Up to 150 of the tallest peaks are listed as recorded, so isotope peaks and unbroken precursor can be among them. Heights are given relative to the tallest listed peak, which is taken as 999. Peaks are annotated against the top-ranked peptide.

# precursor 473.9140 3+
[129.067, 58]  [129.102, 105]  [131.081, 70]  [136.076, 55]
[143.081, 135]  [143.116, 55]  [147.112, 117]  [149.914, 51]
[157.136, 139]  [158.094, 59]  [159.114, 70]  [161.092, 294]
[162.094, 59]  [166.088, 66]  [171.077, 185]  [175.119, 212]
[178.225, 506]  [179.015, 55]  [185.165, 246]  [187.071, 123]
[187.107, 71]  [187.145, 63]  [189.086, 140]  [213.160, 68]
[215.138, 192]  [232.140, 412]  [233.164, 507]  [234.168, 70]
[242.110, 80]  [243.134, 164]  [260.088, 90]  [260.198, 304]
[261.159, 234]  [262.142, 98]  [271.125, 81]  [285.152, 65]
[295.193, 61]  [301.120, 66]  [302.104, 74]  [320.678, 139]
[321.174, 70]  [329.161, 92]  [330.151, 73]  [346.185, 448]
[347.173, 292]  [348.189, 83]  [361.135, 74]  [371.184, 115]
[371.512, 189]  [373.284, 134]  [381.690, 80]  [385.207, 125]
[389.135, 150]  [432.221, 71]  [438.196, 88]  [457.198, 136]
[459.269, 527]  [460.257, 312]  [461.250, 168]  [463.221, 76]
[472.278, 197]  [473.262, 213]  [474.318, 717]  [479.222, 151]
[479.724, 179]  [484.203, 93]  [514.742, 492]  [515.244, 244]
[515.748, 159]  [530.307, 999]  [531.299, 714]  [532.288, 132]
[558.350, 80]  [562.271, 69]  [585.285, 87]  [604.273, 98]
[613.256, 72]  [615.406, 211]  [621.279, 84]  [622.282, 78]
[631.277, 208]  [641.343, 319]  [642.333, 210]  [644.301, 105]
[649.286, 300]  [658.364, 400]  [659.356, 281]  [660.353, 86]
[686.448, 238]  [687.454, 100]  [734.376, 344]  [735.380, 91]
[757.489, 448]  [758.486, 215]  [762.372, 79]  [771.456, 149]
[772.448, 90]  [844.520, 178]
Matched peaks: 175.119 = y1 +R | 232.140 = y2 +G | 346.185 = y3 +N | 459.269 = y4 +I | 530.307 = y5 +A | 658.364 = y6 +Q | 771.456 = y7 +L | 261.159 = b2 +FL | 348.189 = b3 +S | 463.221 = b4 +N(+0.98) | 649.286 = b6 +GE | 762.372 = b7 +L | 158.094 = y1-17 | 329.161 = y3-17 | 641.343 = y6-17 | 321.174 = y6-17^2 | 631.277 = b6-18 | 233.164 = a2 | 734.376 = a7 | 260.088 = SN(+0.98)G internal | 389.135 = SN(+0.98)GE internal | 234.168 = a2+i | 735.380 = a7+i
Suggested sequence: FLSN(+0.98)GELQAINGR
Conf.: 95%
PTMs: deamidation on N4
Molecular formula: C61H98N18O21
Precursor error: +3.4 ppm
Measured neutral mass: 1418.720 Da

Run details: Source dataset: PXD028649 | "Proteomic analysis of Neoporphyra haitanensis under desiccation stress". Biological source: Pyropia haitanensis. Proteins were cut into peptides with trypsin. The fragmentation method was HCD, and the measurements were made on Orbitrap Fusion Lumos.